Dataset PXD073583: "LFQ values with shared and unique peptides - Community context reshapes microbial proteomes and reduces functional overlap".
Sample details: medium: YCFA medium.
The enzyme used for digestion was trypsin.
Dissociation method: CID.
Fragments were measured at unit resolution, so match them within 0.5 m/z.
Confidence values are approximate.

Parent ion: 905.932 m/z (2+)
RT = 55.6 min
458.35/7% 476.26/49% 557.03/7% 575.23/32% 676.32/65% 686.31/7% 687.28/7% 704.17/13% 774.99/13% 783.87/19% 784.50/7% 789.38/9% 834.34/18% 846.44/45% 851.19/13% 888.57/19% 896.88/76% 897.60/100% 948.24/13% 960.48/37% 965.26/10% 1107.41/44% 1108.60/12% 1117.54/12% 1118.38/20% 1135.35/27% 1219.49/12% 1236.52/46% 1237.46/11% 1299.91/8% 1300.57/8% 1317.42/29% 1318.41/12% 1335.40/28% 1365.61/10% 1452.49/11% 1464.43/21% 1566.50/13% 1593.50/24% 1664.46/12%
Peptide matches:
  LMNSEEFNGLTVEEAK - 0.99
Matched intensity: 84%
Backbone bonds with an ion: 13 of 15
Ions assigned: y4 = 476.26, y6 = 676.32, y7 = 789.38, y8 = 846.44, y9 = 960.48, y10 = 1107.41, y11 = 1236.52, y12 = 1365.61, y13 = 1452.49, y14 = 1566.50, y14++ = 783.87, b6 = 704.17, b7 = 851.19, b8 = 965.26, b10 = 1135.35, b12 = 1335.40, b13 = 1464.43, b14 = 1593.50, b15 = 1664.46, y4-H2O = 458.35, y14-H2O++ = 774.99, b6-H2O = 686.31, b6-NH3 = 687.28, b7-NH3 = 834.34, b8-NH3 = 948.24, b10-H2O = 1117.54, b10-NH3 = 1118.38, b12-H2O = 1317.42, y5 or b5 = 575.23, b11-NH3 or y11-NH3 = 1219.49, prec-H2O++ = 896.88, y10 iso1 = 1108.60, y11 iso1 = 1237.46, b12-H2O iso1 = 1318.41